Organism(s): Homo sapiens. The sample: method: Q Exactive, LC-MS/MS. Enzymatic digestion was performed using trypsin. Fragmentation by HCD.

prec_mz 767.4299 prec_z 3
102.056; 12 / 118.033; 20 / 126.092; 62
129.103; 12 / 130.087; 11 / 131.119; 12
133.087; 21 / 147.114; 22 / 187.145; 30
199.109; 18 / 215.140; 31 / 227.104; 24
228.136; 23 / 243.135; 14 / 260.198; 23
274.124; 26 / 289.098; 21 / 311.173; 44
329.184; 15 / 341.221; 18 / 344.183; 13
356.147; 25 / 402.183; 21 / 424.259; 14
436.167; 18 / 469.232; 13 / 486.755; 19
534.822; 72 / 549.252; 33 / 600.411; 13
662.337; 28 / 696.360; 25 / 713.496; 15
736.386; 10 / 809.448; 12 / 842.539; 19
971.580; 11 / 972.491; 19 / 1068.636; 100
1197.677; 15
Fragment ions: {"y1": 147.114, "y2": 260.198, "y3²⁺": 187.145, "y5": 600.411, "y6": 713.496, "y7": 842.539, "y8": 971.580, "y9": 1068.636, "y9²⁺": 534.822, "y10": 1197.677, "b2": 274.124, "b3": 402.183, "b4": 549.252, "b5": 662.337, "y1-H2O": 129.103, "y1-NH3": 130.087, "b8-H2O²⁺": 486.755, "EP-CO internal": 199.109, "TL internal": 215.140, "EP internal": 227.104, "GK[+42.0106] internal": 228.136, "LE internal": 243.135, "C[+57.0215]Q internal": 289.098, "GK[+42.0106]T-H2O internal": 311.173, "GK[+42.0106]T internal": 329.184, "LGK[+42.0106] internal": 341.221, "TLE internal": 344.183, "EPE internal": 356.147, "C[+57.0215]QF internal": 436.167, "LEPE internal": 469.232, "PEELNL internal": 696.360, "imm E": 102.056, "imm K(ac)-NH3": 126.092}
Matches:
#1 IC[+57.0215]QFLGK[+42.0106]TLEPEELNLILK, 0.99
Elemental formula: C105H174N24O31S
Cleavages seen: 13 of 18
Protein match: Sulfotransferase 2A1 (SULT2A1, Q06520)
Residues: 198-216
Species: Homo sapiens
Measured neutral mass: 2299.268 Da
Residues whose order the peaks leave open: I1-C2, G6-L9, N15-L16